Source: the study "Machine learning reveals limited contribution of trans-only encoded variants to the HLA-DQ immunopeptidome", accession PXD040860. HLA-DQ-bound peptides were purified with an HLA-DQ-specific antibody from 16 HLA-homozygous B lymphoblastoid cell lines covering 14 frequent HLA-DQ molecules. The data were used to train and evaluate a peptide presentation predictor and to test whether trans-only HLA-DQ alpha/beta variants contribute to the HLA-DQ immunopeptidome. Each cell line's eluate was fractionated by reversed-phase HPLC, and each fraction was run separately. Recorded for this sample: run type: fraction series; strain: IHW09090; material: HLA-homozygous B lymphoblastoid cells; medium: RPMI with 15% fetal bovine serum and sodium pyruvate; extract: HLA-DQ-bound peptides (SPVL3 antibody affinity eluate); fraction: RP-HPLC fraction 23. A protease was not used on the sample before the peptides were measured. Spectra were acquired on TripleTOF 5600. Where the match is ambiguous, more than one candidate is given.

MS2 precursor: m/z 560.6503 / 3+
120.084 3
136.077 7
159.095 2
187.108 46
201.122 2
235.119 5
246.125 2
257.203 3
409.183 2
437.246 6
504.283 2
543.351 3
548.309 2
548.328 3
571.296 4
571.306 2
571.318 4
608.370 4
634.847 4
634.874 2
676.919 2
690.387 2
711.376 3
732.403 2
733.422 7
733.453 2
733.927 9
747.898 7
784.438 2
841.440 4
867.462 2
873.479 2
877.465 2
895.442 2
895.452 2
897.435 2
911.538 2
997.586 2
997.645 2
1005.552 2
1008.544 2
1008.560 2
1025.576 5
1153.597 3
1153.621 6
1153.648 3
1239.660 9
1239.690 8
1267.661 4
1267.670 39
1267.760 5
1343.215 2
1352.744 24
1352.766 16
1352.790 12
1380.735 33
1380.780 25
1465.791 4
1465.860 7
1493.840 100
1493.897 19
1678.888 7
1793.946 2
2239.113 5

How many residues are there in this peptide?
The peptide has 15 residues.

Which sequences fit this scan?
LWRDGRGALQNIIPA
Reliability: 0.99

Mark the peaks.
ion	m/z
y2	187.108
b9-H2O++	504.283
b4	571.296
b7	841.440
b8-NH3	895.452
b9-NH3	1008.544
b9	1025.576
b10	1153.621
b11	1267.661
a12	1352.744
b12	1380.735
y13	1380.780
b13	1493.840